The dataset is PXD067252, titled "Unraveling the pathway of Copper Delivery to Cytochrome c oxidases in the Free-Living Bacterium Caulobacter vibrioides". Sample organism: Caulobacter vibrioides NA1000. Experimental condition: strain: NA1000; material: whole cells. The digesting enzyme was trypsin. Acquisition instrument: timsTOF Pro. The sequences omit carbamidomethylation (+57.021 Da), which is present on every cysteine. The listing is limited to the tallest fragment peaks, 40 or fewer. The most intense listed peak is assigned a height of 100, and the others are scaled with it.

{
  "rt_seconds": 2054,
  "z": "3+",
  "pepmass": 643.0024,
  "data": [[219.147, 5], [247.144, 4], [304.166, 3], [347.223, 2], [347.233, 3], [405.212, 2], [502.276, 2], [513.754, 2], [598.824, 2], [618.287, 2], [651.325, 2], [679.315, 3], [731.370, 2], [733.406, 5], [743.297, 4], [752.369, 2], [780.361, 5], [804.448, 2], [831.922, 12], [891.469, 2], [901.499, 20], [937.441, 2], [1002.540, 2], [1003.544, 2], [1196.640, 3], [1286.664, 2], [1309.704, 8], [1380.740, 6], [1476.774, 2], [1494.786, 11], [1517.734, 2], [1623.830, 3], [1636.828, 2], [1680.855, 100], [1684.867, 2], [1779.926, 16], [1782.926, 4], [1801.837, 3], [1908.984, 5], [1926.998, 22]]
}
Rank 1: FVGENAIGHTPAGSELSIK
Assignment confidence: confident, 99%
Monoisotopic mass: 1925.9847 Da; Intensity explained: 84%; Backbone bonds with an ion: 12 of 18; Species: Caulobacter vibrioides
Matched peaks: 219.147 is a2 | 247.144 is b2 | 304.166 is b3 | 347.233 is y3 | 513.754 is b10(2+) | 598.824 is y12(2+) | 618.287 is b6 | 731.370 is b7 | 733.406 is y7 | 804.448 is y8 | 831.922 is y17-H2O(2+) | 901.499 is y9 | 1002.540 is y10 | 1196.640 is y12 | 1309.704 is y13 | 1380.740 is y14 | 1476.774 is y15-H2O | 1494.786 is y15 | 1623.830 is y16 | 1680.855 is y17 | 1779.926 is y18 | 1926.998 is parent